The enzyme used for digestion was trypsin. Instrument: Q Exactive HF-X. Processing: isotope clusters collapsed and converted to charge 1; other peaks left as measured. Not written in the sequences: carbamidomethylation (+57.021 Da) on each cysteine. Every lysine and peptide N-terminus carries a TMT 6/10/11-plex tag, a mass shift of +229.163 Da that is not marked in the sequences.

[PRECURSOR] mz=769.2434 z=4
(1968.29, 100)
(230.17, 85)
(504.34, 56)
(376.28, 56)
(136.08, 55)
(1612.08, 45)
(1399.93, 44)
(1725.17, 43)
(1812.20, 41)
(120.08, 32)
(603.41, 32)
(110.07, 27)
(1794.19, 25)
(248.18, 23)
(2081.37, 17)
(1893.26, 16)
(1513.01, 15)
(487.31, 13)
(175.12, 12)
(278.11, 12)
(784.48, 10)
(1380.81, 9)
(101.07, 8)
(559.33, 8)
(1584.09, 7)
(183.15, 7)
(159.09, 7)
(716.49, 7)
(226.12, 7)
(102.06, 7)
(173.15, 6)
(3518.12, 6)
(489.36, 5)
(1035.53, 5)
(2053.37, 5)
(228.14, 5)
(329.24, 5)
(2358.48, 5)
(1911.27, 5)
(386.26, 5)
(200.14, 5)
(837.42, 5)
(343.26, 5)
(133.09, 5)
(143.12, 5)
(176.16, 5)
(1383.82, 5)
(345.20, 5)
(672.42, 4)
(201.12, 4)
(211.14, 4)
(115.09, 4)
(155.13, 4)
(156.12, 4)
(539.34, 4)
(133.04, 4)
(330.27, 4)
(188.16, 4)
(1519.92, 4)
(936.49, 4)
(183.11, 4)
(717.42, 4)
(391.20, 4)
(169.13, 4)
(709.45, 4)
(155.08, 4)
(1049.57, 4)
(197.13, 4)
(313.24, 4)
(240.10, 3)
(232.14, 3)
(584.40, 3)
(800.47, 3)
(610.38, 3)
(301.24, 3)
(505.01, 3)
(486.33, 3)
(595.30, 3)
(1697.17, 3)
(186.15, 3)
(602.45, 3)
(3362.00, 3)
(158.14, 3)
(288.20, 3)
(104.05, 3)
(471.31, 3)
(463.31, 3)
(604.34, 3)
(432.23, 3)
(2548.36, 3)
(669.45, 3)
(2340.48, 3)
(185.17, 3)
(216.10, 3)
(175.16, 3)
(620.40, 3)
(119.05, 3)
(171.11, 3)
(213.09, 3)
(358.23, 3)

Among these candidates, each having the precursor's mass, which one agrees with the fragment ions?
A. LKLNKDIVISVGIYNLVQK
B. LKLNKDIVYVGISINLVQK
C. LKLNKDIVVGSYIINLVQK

Pick A, LKLNKDIVISVGIYNLVQK.

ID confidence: 99%
Annotation:
immonium Q: 101.07
immonium Y: 136.08
internal-GI-CO: 143.12
internal-GI: 171.11
internal-IS-H2O: 183.11
internal-LN-CO: 200.14
internal-IS: 201.12
internal-LN: 228.14
tag ion: 230.17
internal-YN: 278.11
b(1)+: 343.26
y(1)+: 376.28
internal-IYN: 391.20
y(2)-H2O+: 486.33
y(2)-NH3+: 487.31
y(2)+: 504.34
b(7)+++: 505.01
y(3)+: 603.41
y(4)+: 716.49
b(6)+: 1399.93
b(7)+: 1513.01
a(8)+: 1584.09
b(8)+: 1612.08
a(9)+: 1697.17
b(9)+: 1725.17
b(10)-H2O+: 1794.19
b(10)+: 1812.20
b(11)-H2O+: 1893.26
b(11)+: 1911.27
b(12)+: 1968.29
a(13)+: 2053.37
b(13)+: 2081.37
b(15)-H2O+: 2340.48
b(15)+: 2358.48